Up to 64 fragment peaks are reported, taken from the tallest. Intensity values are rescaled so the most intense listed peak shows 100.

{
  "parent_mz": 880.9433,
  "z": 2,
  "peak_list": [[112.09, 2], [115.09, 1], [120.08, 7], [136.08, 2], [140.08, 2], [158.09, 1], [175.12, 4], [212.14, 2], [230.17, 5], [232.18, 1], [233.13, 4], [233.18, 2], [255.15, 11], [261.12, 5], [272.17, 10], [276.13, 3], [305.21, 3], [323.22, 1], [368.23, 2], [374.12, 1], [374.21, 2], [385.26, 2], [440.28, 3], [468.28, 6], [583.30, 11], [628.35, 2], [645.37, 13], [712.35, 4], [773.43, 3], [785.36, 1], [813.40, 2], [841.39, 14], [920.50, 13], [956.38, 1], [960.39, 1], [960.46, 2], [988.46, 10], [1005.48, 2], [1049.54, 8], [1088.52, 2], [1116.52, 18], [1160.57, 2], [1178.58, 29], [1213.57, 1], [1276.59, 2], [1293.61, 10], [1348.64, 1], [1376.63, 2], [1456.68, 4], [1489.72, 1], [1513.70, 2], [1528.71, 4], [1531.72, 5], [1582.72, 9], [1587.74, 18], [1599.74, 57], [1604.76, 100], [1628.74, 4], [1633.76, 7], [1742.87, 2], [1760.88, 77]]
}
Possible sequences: {"(tmtpro)-YDEEFQPYLPR": "very strong"}
Modified residues: a TMTpro tag on the N-terminus; Calculated mass: 1759.8742 Da
Annotation: imm R-17 = 112.09, imm F = 120.08, imm Y = 136.08, y1-17 = 158.09, y1 = 175.12, y2-17 = 255.15, y2 = 272.17, whole tag = 305.21, y3-17 = 368.23, int DEE = 374.12, int PYL = 374.21, y3 = 385.26, a1 = 440.28, b1 = 468.28, b2 = 583.30, y5-17 = 628.35, y5 = 645.37, b3 = 712.35, y6 = 773.43, a4 = 813.40, b4 = 841.39, y7 = 920.50, a5 = 960.46, b5 = 988.46, y8 = 1049.54, a6 = 1088.52, b6 = 1116.52, y9-18 = 1160.57, y9 = 1178.58, b7 = 1213.57, y10-17 = 1276.59, y10 = 1293.61, a8 = 1348.64, b8 = 1376.63, b9 = 1489.72, prec = 1760.88

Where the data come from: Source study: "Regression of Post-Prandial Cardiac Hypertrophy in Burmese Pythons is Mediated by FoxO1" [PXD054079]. The sample was prepared from Python bivittatus. Sample conditions: material: heart ventricle tissue; mixed: pooled feeding timepoints (TMT multiplex). The protease here was trypsin. The data come from Q Exactive HF-X. Multiply charged fragments may be listed at their singly charged m/z, since the data were charge-deconvoluted.